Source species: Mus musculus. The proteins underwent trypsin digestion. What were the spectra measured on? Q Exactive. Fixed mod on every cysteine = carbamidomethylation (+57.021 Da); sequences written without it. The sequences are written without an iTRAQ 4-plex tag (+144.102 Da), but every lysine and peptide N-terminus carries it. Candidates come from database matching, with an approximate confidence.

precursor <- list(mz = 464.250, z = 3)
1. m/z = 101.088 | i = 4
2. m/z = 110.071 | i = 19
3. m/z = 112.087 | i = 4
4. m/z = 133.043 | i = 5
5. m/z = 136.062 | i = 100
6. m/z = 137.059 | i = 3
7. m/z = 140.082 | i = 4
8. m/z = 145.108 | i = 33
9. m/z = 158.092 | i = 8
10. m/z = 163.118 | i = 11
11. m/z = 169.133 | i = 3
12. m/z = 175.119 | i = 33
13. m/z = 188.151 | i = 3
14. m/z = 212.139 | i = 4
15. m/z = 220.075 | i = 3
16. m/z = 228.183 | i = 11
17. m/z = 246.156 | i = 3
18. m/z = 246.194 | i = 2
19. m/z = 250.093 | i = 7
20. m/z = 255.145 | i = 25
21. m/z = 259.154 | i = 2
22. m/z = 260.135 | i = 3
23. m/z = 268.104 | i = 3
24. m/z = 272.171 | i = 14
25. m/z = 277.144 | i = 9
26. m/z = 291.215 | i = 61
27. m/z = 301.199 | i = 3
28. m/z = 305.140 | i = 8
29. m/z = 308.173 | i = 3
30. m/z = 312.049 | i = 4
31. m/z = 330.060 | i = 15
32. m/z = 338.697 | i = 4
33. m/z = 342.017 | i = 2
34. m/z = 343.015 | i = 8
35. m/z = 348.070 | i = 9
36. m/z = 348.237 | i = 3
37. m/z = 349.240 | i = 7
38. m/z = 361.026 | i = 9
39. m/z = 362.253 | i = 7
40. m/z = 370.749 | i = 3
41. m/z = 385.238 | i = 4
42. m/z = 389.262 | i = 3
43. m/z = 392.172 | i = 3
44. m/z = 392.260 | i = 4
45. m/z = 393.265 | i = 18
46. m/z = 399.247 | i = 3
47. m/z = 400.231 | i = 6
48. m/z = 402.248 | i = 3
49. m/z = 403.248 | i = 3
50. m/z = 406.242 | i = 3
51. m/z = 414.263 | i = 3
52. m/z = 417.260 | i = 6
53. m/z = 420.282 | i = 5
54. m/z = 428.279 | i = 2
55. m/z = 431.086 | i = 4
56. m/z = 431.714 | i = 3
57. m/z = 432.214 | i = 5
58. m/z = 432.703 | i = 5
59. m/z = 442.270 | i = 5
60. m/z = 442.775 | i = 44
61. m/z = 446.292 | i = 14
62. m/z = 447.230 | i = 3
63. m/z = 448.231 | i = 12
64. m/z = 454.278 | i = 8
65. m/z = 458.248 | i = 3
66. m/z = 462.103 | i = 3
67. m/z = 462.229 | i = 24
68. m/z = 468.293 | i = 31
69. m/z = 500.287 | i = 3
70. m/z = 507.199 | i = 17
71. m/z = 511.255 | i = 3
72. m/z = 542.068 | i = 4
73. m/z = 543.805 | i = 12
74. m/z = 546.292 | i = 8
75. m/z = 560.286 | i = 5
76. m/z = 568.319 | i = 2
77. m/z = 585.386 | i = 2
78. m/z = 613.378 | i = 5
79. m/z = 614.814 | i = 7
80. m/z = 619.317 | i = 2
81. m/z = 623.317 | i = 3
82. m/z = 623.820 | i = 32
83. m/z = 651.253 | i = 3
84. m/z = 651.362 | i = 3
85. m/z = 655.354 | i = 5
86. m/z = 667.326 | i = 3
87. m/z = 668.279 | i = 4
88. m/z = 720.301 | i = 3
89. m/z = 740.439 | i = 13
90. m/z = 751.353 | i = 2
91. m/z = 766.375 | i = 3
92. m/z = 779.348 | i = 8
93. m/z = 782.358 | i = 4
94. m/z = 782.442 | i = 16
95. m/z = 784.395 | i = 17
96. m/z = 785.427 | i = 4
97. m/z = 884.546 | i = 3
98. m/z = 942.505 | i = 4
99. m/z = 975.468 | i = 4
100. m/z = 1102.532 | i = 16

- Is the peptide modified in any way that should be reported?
  Nope.

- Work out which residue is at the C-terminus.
  Arginine (R).

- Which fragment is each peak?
  - 175.119: y1 +R
- 272.171: y2 +P
- 468.293: y4 +PV
- 370.749: y5 2+ +K
- 414.263: y6 2+ +S
- 884.546: y7 +G
- 442.775: y7 2+
- 500.287: y8 2+ +D
- 543.805: y9 2+ +S
- 305.140: b1 +C
- 392.172: b2 +S
- 507.199: b3 +D
- 651.253: b5 +GS
- 462.229: b6 2+ +K
- 560.286: b8 2+ +PV
- 158.092: y1-NH3
- 255.145: y2-NH3
- 277.144: a1
- 458.248: precursor-H2O 3+
- 399.247: GSK-H2O internal
- 417.260: GSK internal
- 112.087: imm. R-NH3
- 133.043: imm. C(cam)
- 145.108: whole tag

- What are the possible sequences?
  CSDGSKPVPR (confidence 99%)

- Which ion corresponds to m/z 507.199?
  The peak at m/z 507.199 is assigned to b3, which represents the first 3 residues (CSD), charge 1+.